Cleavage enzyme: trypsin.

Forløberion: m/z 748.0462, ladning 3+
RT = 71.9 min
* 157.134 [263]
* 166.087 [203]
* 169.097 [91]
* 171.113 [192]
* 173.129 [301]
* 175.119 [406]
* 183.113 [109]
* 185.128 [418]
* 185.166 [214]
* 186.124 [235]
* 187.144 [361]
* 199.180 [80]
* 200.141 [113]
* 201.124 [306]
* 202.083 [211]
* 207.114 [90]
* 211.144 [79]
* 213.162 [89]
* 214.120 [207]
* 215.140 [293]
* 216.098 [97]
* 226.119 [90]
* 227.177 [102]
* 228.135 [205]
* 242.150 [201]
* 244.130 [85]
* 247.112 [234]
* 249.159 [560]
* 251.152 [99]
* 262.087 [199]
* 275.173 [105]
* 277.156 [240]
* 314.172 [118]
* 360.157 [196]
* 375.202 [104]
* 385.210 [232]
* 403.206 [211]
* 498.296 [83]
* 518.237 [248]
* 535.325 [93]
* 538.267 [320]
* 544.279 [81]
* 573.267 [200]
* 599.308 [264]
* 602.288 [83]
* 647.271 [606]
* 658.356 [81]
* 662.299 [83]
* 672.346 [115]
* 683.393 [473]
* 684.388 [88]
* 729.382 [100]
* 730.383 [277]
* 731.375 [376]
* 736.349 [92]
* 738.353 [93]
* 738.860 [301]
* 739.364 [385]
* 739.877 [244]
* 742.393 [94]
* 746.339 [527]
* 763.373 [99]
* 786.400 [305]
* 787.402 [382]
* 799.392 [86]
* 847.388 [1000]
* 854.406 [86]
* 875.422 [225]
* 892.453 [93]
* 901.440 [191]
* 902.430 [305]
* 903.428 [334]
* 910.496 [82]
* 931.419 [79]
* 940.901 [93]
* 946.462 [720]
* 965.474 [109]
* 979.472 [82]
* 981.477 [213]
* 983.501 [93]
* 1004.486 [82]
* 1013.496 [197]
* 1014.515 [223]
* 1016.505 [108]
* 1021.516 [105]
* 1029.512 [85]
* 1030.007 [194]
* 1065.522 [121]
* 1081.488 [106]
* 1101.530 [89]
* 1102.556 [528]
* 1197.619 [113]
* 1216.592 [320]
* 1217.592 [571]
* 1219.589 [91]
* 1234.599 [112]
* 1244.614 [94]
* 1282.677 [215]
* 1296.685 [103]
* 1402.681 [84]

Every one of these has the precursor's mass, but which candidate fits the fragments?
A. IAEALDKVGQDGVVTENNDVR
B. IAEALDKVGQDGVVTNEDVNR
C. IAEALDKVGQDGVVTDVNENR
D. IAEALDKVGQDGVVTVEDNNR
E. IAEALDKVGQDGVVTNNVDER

Option: D; peptide: IAEALDKVGQDGVVTVEDNNR. The b and y ions that match come to 15 for A, 15 for B, 15 for C, 18 for D and 15 for E.

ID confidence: 99%
Peak assignments: 157.134 (a2), 175.119 (y1), 185.128 (b2), 314.172 (b3), 385.210 (b4), 403.206 (y3), 498.296 (b5), 518.237 (y4), 599.308 (b12²⁺), 647.271 (y5), 746.339 (y6), 847.388 (y7), 946.462 (y8), 1029.512 (y19²⁺), 1030.007 (y19²⁺ isotope), 1102.556 (y10), 1197.619 (b12), 1217.592 (y11), 1296.685 (b13), 1402.681 (y13)